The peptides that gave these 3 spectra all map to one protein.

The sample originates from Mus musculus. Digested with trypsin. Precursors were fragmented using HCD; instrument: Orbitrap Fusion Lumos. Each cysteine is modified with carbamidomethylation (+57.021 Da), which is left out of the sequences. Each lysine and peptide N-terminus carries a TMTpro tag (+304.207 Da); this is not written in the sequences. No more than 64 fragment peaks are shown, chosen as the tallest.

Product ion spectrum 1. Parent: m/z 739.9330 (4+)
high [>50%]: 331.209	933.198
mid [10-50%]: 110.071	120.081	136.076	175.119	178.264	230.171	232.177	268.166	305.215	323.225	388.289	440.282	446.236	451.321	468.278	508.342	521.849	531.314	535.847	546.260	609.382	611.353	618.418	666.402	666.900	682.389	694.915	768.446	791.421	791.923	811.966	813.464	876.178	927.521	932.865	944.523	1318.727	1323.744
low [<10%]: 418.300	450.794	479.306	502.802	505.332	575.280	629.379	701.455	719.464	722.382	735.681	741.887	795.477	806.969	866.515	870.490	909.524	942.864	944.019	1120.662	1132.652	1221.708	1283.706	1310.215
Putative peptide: YKGIFNGFSITLKEDGVR
Estimated confidence: high
Runners-up: -
What each peak is: 120.08 -> Imm-F; 136.08 -> Imm-Y; 175.12 -> y1; 305.22 -> intact tag; 331.21 -> y3; 440.28 -> a1; 446.24 -> y4; 450.79 -> b2²⁺; 468.28 -> b1; 479.31 -> b3²⁺; 535.85 -> b4²⁺; 575.28 -> y5; 609.38 -> b5²⁺; 666.40 -> b6²⁺; 666.90 -> b6²⁺ iso1; 694.92 -> b7²⁺; 735.68 -> precursor-NH3⁴⁺; 768.45 -> b8²⁺; 811.97 -> b9²⁺; 813.46 -> y12²⁺; 870.49 -> y13²⁺; 876.18 -> b15³⁺; 944.02 -> y14²⁺; 1120.66 -> y7; 1221.71 -> y8

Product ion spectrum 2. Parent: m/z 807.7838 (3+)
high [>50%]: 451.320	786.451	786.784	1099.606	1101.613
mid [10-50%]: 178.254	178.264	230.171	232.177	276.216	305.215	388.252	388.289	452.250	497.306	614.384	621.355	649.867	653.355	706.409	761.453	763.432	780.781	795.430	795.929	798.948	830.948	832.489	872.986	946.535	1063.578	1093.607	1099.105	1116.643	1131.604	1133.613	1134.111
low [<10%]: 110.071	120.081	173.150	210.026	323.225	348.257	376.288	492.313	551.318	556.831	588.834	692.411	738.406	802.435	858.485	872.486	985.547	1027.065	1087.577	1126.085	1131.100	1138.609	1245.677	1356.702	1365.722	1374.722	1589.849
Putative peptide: M[Oxidation]YKEEGLNAFYK
Estimated confidence: high
Runners-up: -
What each peak is: 120.08 -> Imm-F; 305.22 -> intact tag; 451.32 -> y1; 452.25 -> b1; 551.32 -> b2-CH4SO; 588.83 -> b4²⁺; 614.38 -> y2; 653.36 -> b5²⁺; 738.41 -> b7²⁺; 761.45 -> y3; 786.45 -> precursor-CH4SO³⁺; 786.78 -> precursor-CH4SO³⁺ iso1; 795.43 -> b8²⁺; 795.93 -> b8²⁺ iso1; 830.95 -> b9²⁺; 832.49 -> y4; 946.54 -> y5; 985.55 -> y11²⁺; 1099.61 -> y7-NH3; 1116.64 -> y7; 1245.68 -> y8; 1356.70 -> y9-H2O; 1374.72 -> y9; 1589.85 -> b8

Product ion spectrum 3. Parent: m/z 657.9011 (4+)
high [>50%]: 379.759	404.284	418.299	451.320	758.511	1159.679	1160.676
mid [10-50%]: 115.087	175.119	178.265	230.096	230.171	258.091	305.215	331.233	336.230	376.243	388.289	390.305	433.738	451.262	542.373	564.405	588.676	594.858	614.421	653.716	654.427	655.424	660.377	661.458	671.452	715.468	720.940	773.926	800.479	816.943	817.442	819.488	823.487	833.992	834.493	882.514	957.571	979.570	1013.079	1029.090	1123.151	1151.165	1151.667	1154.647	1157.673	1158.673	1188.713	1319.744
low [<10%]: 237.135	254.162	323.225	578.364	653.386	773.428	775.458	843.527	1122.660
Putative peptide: LPRPPPPEMPESLKK
Estimated confidence: high
Runners-up: -
What each peak is: 305.22 -> intact tag; 336.23 -> b3²⁺; 376.24 -> b4-NH3²⁺; 390.31 -> a1; 418.30 -> b1; 451.32 -> y1; 542.37 -> y4²⁺; 588.68 -> y10³⁺; 594.86 -> b8²⁺; 653.39 -> y12³⁺; 653.72 -> y12³⁺ iso1; 654.43 -> b3-NH3; 655.42 -> y6²⁺; 660.38 -> b9²⁺; 671.45 -> b3; 720.94 -> y7²⁺; 773.43 -> b11²⁺; 773.93 -> b11²⁺ iso1; 816.94 -> b12²⁺; 817.44 -> b12²⁺ iso1; 833.99 -> y9²⁺; 834.49 -> y9²⁺ iso1; 882.51 -> y10²⁺; 979.57 -> y12²⁺; 1188.71 -> b8; 1319.74 -> b9

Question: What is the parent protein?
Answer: Solute carrier family 25 member 3 (Slc25a3, Q8VEM8).

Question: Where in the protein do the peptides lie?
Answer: YKGIFNGFSITLKEDGVR (95-112), MYKEEGLNAFYK (202-213), LPRPPPPEMPESLKK (337-351).

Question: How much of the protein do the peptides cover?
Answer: Coverage = 45/357 residues = 13%.